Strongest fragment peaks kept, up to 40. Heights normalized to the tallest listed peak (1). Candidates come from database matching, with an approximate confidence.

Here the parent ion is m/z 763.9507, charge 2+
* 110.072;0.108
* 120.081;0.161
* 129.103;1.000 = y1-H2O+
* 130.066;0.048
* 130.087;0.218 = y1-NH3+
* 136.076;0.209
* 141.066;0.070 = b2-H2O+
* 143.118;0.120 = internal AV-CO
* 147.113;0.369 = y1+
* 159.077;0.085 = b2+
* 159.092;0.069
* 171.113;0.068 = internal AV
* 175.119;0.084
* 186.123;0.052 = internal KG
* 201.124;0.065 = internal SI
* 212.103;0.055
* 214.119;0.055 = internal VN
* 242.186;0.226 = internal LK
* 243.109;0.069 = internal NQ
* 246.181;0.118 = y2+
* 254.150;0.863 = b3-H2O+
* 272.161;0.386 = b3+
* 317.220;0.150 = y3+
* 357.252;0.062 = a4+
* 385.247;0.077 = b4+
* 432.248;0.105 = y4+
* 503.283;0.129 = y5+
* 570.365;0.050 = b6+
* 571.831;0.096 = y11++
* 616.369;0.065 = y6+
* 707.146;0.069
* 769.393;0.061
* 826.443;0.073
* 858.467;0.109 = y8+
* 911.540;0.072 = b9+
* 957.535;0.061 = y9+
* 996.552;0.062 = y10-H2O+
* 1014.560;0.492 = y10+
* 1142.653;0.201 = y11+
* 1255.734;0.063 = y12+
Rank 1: ASILKGVNQLADAVK
Certainty: 99%
Alternative assignments: none found
Modifications: none; Monoisotopic mass: 1525.8828 Da; Matched intensity: 86%; From protein: Chaperonin GroEL (groEL, A0A0K2G9S5); Protein positions: 13-27; Organism: Nitrospira moscoviensis; Observed mass: 1525.887 Da

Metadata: The biological source of the sample is Nitrospira moscoviensis. Conditions of this sample: strain: M-1; genome: NZ_CP011801.1; material: cells; medium: NOB mineral salts medium with nitrite; setting: membrane bioreactor, steady state; extract: membrane protein fraction (DDM solubilised). Proteins were proteolysed with trypsin. Acquisition instrument: Q Exactive.